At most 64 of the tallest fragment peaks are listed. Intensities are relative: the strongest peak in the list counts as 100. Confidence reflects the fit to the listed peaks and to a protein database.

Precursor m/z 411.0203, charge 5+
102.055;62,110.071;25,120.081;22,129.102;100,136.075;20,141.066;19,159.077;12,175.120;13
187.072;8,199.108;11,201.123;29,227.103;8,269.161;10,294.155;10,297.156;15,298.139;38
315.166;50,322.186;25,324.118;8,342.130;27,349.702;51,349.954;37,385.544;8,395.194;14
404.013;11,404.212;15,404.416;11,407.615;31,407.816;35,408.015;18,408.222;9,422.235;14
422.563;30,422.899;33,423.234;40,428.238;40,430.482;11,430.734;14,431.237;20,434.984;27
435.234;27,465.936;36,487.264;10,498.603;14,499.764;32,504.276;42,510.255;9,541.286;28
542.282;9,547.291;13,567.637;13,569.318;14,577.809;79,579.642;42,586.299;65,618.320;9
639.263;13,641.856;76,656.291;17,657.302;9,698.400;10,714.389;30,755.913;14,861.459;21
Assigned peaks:
m/z 175.120: y1
m/z 322.186: y2
m/z 423.234: y3
m/z 586.299: y4
m/z 714.389: y5
m/z 861.459: y6
m/z 431.237: y6^2
m/z 499.764: y7^2
m/z 577.809: y9^2
m/z 385.544: y9^3
m/z 641.856: y10^2
m/z 428.238: y10^3
m/z 698.400: y11^2
m/z 465.936: y11^3
m/z 755.913: y12^2
m/z 504.276: y12^3
m/z 547.291: y13^3
m/z 579.642: y14^3
m/z 315.166: b3
m/z 656.291: b6
m/z 422.235: y6-18^2
m/z 297.156: b3-18
m/z 298.139: b3-17
m/z 395.194: b4-17
m/z 639.263: b6-17
m/z 407.615: p-17^5
m/z 159.077: int AD-28
m/z 187.072: int AD
m/z 199.108: int PE-28
m/z 227.103: int PE
m/z 294.155: int GVH
m/z 324.118: int DPE-18
m/z 342.130: int DPE
m/z 102.055: imm(E)
m/z 110.071: imm(H)
m/z 120.081: imm(F)
m/z 136.075: imm(Y)
m/z 407.816: p-17^5 isotope
m/z 408.015: p-17^5 2nd isotope
Candidates:
  KADPEDIKGVHFKYTFR [0.99]
Modified residues: none; Formula: C95H143N25O26; Calculated mass: 2050.0636 Da; Cleavages seen: 13 of 16; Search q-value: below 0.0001; Protein match: Glycosyl hydrolase family 98 putative carbohydrate-binding module domain-containing protein (Amuc_0026, B2UL84); Stretches of unproven order: K1-D3, G9-V10

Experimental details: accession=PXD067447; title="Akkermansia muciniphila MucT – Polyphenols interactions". Organism: Akkermansia muciniphila ATCC BAA-835. Sample details: strain: MucT (ATCC BAA-835); material: cells; medium: basal medium; treatment: vehicle control; time: 12 h. The protein sample was treated with trypsin for digestion. Mass spectrometer Orbitrap Exploris 480, fragmentation HCD.